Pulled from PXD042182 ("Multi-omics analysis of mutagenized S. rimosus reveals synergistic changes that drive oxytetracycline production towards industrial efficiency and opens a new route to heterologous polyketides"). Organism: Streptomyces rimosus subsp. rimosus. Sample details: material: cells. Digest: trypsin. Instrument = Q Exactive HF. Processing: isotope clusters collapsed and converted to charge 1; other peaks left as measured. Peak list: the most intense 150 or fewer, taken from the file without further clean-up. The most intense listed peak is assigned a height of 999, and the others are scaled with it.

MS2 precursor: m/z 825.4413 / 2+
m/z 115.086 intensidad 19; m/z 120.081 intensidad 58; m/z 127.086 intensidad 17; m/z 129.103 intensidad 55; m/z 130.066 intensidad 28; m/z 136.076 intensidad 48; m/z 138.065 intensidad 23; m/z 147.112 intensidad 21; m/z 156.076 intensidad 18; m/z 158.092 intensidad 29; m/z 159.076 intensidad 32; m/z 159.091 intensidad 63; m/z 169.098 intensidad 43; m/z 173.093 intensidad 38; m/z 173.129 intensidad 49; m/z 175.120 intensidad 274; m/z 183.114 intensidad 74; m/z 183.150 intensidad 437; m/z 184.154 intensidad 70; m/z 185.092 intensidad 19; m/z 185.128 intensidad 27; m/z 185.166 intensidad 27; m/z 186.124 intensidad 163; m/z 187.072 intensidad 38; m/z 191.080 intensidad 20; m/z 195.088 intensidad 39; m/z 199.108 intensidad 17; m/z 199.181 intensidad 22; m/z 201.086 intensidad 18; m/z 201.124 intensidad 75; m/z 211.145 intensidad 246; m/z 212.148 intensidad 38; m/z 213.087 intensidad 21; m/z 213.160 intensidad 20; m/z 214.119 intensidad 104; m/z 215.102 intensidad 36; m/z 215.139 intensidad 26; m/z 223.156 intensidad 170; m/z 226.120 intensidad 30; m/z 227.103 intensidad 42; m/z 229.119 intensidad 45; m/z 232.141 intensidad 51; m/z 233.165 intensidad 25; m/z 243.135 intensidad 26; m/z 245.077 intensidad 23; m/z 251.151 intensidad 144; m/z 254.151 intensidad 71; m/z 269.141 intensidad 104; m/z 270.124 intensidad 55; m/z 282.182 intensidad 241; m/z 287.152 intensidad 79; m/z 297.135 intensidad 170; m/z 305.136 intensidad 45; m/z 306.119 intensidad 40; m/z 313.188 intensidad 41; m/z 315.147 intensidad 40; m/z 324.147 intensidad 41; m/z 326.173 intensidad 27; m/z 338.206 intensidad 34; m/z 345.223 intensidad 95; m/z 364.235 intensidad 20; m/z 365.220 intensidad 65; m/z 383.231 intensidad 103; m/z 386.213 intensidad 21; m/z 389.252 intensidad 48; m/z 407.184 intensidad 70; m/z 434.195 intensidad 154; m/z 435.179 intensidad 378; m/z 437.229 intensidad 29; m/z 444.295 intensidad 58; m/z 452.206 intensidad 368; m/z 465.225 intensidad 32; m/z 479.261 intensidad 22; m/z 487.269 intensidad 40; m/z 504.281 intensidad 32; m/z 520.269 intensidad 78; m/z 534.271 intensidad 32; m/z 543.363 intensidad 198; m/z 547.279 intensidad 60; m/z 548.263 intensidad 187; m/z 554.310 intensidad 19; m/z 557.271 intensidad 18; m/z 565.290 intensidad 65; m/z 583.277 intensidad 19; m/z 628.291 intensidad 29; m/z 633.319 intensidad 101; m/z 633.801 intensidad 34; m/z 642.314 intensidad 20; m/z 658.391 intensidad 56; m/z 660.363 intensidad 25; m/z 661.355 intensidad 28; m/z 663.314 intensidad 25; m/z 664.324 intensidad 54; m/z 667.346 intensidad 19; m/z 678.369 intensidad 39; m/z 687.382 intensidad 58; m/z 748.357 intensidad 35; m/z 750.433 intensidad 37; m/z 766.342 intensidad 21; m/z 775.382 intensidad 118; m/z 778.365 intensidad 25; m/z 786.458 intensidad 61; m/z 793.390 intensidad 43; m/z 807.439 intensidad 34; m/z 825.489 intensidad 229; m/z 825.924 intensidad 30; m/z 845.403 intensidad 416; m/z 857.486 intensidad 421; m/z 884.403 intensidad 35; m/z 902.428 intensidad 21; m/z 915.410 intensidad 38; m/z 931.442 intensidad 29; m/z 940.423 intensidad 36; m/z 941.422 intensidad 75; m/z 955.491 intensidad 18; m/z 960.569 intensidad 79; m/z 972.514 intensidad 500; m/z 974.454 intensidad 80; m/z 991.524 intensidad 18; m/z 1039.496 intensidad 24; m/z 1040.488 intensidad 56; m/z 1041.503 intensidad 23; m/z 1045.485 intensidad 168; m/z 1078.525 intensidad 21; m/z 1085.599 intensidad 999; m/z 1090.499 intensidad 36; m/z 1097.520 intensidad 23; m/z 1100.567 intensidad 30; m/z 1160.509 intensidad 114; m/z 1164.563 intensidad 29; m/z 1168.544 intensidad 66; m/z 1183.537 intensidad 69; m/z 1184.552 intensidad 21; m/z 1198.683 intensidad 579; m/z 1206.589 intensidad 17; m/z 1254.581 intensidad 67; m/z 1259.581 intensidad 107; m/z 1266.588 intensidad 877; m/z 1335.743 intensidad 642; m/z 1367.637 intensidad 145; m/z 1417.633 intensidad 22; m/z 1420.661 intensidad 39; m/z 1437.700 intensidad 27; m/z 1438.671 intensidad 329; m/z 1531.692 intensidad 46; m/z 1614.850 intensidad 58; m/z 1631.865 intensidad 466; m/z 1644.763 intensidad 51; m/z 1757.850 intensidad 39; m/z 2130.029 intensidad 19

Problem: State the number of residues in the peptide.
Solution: 14 residues long.

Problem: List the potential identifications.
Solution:
  QWHIIDAQDVVLGR 99%

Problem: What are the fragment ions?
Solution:
y(1) 175.120
y(2) 232.141
y(3) 345.223
y(4) 444.295
y(5) 543.363
y(6) 658.391
y(8) 857.486
y(9) 972.514
y(10) 1085.599
y(11) 1198.683
y(12) 1335.743
b(2) 315.147
b(3) 452.206
b(4) 565.290
b(5) 678.369
b(10) 1206.589
y(1)-NH3 158.092
y(9)-NH3 955.491
b(2)-H2O 297.135
b(3)-H2O 434.195
b(3)-NH3 435.179
b(4)-H2O 547.279
b(4)-NH3 548.263
b(5)-H2O 660.363
b(9)-NH3 1090.499
a(2) 287.152
internal DA-CO 159.076
internal VL-CO 185.166
internal DA 187.072
internal ID-CO 201.124
internal VL 213.160
internal DV 215.102
internal HI-CO 223.156
internal ID 229.119
internal HI 251.151
internal WH 324.147
internal HII 364.235
internal WHI 437.229
internal HIID 479.261
imm(W) 159.091

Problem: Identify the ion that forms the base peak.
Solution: m/z 1085.599 represents y(10), namely the last 10 residues (IDAQDVVLGR), charge 1+.

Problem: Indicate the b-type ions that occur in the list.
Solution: b2, b3, b4, b5 and b10.

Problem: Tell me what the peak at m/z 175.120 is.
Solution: At m/z 175.120: y(1), corresponding to the last residue (R), charge 1+.